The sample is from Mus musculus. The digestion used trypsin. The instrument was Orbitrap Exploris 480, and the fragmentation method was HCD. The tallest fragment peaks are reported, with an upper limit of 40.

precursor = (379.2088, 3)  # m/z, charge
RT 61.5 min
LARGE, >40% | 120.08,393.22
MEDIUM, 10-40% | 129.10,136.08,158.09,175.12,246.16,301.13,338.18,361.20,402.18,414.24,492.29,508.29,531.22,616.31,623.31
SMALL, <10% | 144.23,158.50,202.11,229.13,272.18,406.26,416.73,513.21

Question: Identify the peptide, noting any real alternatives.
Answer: KGLDVDGIYR
Estimated confidence: firm, 99%

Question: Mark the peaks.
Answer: 136.08 (Y immonium), 158.09 (y1-NH3), 175.12 (y1), 338.18 (y2), 414.24 (b4), 508.29 (y4), 623.31 (y5)
Likely also present: YHTEIVFAR (3+, m/z 379.20): 246.16 (y2), 301.13 (b2), 393.22 (y3), 402.18 (b3), 492.29 (y4), 531.22 (b4)